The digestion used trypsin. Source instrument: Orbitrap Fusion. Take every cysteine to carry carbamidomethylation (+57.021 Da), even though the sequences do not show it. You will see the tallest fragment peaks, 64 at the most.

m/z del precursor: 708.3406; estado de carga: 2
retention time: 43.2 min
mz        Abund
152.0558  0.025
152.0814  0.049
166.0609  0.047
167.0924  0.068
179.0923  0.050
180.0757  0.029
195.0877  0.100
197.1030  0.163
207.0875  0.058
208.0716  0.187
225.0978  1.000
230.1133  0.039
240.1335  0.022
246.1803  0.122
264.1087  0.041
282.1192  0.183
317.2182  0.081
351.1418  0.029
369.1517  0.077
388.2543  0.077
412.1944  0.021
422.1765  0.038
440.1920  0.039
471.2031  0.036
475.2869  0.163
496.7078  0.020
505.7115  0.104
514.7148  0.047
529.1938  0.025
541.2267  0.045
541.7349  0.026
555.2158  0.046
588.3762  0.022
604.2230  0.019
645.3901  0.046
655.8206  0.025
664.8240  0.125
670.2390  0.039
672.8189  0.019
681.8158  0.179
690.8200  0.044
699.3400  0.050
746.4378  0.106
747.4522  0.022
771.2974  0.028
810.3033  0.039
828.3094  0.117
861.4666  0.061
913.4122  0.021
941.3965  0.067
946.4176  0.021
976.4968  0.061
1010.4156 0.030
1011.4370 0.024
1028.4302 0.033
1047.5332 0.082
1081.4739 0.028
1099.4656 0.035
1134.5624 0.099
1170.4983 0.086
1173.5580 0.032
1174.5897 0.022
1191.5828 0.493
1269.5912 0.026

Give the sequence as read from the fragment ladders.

The precursor has m/z 708.3406 and charge 2+, which gives a neutral mass of 1414.667 Da.

y series read C-terminus first; origin at water plus a proton (19.018):
y2 246.1803: +227.1625 = perhaps K + V (order unknown)
y3 317.2182: +71.0379 = A
y4 388.2543: +71.0361 = A
y5 475.2869: +87.0326 = S
y6 588.3762: +113.0893 = L/I
y7 645.3901: +57.0139 = G
y8 746.4378: +101.0477 = T
y9 861.4666: +115.0288 = D
y10 976.4968: +115.0302 = D
y11 1047.5332: +71.0364 = A
y12 1134.5624: +87.0292 = S
y13 1191.5828: +57.0204 = G
Delta mass, final y ion to intact peptide (MH+): 224.09 = perhaps H + S (order unknown)

b ions, from the N-terminus, starting at a proton (1.007):
b2 225.0978: +224.0905 = perhaps H + S (order unknown)
b3 282.1192: +57.0214 = G
b4 369.1517: +87.0325 = S
b5 440.1920: +71.0403 = A
b6 555.2158: +115.0238 = D
b7 670.2390: +115.0232 = D
b8 771.2974: +101.0584 = T
b9 828.3094: +57.0120 = G
b10 941.3965: +113.0871 = L/I
b11 1028.4302: +87.0337 = S
b12 1099.4656: +71.0354 = A
b13 1170.4983: +71.0327 = A
Remaining mass between the last b ion and MH+ - H2O: 227.17 = perhaps K + V (order unknown)

The steps fix [224.0905]GSADDTGLSAA[227.1625], where a mass stands for residues that they leave open. Mass does not tell L from I, so L stands for either.

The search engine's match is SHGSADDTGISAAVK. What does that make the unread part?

224.0905: SH, 224.091 by calculation
227.1625: VK, 227.163 by calculation
The peptide's calculated mass is 1414.669 Da.

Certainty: confident, 99%
Peak labels:
| m/z | ion |
|---|---|
| 167.09 | int(HG-CO) |
| 195.09 | int(HG) |
| 197.10 | a2 |
| 207.09 | b2-H2O |
| 225.10 | b2 |
| 230.11 | int(SAA) |
| 246.18 | y2 |
| 264.11 | b3-H2O |
| 282.12 | b3 |
| 317.22 | y3 |
| 351.14 | b4-H2O |
| 369.15 | b4 |
| 388.25 | y4 |
| 412.19 | a5 |
| 422.18 | b5-H2O |
| 440.19 | b5 |
| 471.20 | b10++ |
| 475.29 | y5 |
| 505.71 | b11-H2O++ |
| 514.71 | b11++ |
| 541.23 | b12-H2O++ |
| 555.22 | b6 |
| 588.38 | y6 |
| 645.39 | y7 |
| 655.82 | y14-H2O++ |
| 664.82 | y14++ |
| 670.24 | b7 |
| 699.34 | p-H2O++ |
| 746.44 | y8 |
| 771.30 | b8 |
| 810.30 | b9-H2O |
| 828.31 | b9 |
| 861.47 | y9 |
| 941.40 | b10 |
| 976.50 | y10 |
| 1010.42 | b11-H2O |
| 1028.43 | b11 |
| 1047.53 | y11 |
| 1099.47 | b12 |
| 1134.56 | y12 |
| 1170.50 | b13 |
| 1173.56 | y13-H2O |
| 1191.58 | y13 |